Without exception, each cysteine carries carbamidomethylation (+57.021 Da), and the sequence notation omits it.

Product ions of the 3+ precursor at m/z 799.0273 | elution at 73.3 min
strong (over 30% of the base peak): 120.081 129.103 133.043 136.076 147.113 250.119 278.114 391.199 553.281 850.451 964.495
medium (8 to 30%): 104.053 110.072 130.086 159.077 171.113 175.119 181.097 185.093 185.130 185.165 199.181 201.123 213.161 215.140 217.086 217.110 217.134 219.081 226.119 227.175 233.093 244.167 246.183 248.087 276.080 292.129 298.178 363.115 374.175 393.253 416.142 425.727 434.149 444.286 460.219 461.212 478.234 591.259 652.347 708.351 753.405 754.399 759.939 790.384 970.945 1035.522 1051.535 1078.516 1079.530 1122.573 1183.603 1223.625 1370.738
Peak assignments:
| m/z | ion |
|---|---|
| 850.451 | y7 |
| 250.119 | a2 |
| 136.076 | immonium Y |
| 391.199 | b3 |
| 278.114 | b2 |
| 553.281 | y4 |
| 120.081 | immonium F |
| 147.113 | y1 |
| 129.103 | y1-H2O |
| 964.495 | y8 |
| 133.043 | immonium C(cam) |
| 1035.522 | y9 |
| 1122.573 | y10 |
| 425.727 | y7²⁺ |
| 130.086 | y1-NH3 |
| 298.178 | internal-PTV |
| 201.123 | internal-LS |
| 460.219 | b4-H2O |
| 652.347 | y5 |
| 591.259 | b5-H2O |
| 478.234 | b4 |
| 393.253 | y3 |
| 246.183 | y2 |
| 1223.625 | y11 |
| 104.053 | immonium M |
| 753.405 | y6 |
| 708.351 | b6 |
| 219.081 | internal-SM |
| 374.175 | b3-NH3 |
| 159.077 | internal-SA |
Proposed sequence: NYLSMVGSCCTSANPTVCFVK
Probability: 0.99
Chemical formula: C100H159N27O33S4
Precursor mass error: +5.2 ppm
Share of listed intensity explained: 65%
Organism: Mus musculus
Measured neutral mass: 2394.060 Da
Residues the ladder does not order: N1-Y2, M5-V6, G7-C10

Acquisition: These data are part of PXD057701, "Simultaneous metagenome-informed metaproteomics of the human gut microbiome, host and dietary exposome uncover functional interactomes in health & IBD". Species in the dataset: Homo sapiens and Mus musculus. The proteins underwent trypsin digestion. Fragmented by HCD.